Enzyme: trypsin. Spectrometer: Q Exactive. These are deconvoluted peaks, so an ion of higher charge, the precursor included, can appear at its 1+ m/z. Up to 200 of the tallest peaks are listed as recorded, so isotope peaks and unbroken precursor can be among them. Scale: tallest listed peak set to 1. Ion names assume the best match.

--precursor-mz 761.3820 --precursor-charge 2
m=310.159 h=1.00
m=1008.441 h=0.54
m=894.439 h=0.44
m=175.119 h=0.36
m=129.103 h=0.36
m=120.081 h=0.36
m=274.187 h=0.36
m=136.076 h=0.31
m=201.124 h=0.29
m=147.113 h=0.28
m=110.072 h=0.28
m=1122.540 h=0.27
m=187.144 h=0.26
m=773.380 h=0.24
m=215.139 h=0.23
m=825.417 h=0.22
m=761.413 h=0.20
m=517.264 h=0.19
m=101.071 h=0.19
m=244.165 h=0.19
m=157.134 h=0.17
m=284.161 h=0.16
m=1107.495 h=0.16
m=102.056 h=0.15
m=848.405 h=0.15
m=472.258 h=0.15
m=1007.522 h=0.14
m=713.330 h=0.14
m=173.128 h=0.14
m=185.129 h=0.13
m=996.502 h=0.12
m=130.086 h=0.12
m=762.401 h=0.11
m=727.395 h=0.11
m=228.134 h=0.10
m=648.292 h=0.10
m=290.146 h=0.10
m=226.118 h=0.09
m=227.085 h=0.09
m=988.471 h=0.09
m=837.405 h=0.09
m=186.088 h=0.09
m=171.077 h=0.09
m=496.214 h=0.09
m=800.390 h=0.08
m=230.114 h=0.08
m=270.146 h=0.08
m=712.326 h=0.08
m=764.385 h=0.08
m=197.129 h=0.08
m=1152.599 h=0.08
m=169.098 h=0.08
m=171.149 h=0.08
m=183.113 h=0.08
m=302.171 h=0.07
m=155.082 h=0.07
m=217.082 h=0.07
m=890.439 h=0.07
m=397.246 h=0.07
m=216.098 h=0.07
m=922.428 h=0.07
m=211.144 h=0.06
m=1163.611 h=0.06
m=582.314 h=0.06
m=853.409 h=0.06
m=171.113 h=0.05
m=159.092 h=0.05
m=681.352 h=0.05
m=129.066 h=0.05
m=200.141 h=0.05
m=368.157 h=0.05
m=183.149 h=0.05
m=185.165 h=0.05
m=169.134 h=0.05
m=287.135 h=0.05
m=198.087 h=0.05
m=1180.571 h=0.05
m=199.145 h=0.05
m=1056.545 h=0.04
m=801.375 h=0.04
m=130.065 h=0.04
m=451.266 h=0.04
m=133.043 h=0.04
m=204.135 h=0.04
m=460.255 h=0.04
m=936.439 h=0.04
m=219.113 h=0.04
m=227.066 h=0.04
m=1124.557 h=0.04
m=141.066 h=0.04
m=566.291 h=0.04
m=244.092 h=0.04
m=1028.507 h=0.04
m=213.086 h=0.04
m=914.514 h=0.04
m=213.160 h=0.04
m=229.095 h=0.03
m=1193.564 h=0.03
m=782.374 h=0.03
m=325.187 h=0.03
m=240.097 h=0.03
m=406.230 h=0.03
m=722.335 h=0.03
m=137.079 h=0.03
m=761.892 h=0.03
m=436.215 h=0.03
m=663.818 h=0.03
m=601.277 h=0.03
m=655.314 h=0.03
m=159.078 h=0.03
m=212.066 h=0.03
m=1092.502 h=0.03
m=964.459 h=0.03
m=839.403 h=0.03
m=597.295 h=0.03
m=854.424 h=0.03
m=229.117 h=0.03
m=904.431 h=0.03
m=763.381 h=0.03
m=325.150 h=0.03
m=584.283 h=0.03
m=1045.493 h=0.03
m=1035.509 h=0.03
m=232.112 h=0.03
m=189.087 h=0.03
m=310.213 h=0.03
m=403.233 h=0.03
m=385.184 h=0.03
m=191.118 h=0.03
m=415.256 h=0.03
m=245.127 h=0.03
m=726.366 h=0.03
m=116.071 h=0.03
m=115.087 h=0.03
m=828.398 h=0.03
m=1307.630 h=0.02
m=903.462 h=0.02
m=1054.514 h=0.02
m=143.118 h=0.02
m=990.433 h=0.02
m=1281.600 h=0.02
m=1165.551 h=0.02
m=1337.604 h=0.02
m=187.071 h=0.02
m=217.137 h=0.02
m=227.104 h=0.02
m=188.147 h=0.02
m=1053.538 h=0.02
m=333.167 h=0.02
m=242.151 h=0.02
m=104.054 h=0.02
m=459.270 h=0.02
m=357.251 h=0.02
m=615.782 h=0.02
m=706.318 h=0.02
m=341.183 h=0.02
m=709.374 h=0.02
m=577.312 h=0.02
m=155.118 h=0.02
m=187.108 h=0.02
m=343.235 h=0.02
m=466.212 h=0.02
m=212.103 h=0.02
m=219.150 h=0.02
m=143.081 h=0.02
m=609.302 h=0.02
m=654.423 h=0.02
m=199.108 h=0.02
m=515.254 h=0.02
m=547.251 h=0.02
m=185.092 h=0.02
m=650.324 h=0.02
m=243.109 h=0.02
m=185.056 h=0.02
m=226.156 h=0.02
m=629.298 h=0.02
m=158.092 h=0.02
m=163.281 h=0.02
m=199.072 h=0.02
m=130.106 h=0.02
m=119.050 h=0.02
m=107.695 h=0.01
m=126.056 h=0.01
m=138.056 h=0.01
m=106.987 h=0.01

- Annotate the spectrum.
  101.071 -> imm Q | 102.056 -> imm E | 133.043 -> imm C(cam) | 158.092 -> y1-17 | 175.119 -> y1 | 187.144 -> a2 | 188.147 -> a2 isotope | 197.129 -> b2-18 | 215.139 -> b2 | 284.161 -> b3-18 | 290.146 -> y2 | 302.171 -> b3 | 397.246 -> b4-18 | 415.256 -> b4 | 496.214 -> y8-17^2+ | 547.251 -> y4 | 648.292 -> y5 | 848.405 -> y7 | 990.433 -> y8-18 | 1008.441 -> y8 | 1107.495 -> y9 | 1307.630 -> y11

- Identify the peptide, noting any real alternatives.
  TISLVC[+57.0215]SLTQEDR
Chance of being right: 0.99

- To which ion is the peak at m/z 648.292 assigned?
  What appears at m/z 648.292 is y5, namely the last 5 residues (TQEDR), charge 1+.

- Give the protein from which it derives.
  Calpain, putative cysteine peptidase, Clan CA, family C2, putative (TB927.1.2120, Q4GZ09), residues 562 to 574.

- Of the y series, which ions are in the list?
  y1, y2, y4, y5, y7, y8, y9 and y11.